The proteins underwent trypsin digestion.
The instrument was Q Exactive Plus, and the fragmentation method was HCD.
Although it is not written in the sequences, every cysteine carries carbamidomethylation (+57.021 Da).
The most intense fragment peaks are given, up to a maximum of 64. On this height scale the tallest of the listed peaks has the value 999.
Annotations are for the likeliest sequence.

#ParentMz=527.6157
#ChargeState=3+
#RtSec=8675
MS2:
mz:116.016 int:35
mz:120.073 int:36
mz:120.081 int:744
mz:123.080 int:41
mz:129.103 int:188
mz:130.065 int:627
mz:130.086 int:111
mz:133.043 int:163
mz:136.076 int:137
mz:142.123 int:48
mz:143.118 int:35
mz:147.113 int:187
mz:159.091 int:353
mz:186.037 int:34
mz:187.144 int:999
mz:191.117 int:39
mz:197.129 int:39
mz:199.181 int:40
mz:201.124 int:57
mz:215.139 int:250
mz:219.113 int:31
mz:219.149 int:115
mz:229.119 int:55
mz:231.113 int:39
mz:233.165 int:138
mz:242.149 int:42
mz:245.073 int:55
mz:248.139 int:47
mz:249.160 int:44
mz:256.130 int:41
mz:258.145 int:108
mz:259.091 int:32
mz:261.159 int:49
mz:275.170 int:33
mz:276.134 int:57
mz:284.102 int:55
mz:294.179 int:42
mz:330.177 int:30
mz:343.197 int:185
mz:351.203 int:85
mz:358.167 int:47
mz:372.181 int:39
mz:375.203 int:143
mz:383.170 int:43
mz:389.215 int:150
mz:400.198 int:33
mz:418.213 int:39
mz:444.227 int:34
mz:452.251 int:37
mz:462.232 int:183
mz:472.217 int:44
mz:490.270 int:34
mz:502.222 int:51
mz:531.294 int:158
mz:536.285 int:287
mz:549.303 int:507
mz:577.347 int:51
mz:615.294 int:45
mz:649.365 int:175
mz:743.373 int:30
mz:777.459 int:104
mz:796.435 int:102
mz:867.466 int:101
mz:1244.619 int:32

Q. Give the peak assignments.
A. y(1)+ (147.113), y(2)+ (275.170), y(3)+ (389.215), y(4)+ (536.285), y(5)+ (649.365), y(6)+ (796.435), y(7)+ (867.466), b(2)+ (229.119), b(3)+ (358.167), b(6)+ (615.294), y(1)-H2O+ (129.103), y(1)-NH3+ (130.086), y(2)-NH3+ (258.145), y(3)-NH3+ (372.181), a(2)+ (201.124), internal IFN (375.203), immonium F (120.081)

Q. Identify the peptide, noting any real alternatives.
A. VEEISGVAFIFNQK 99%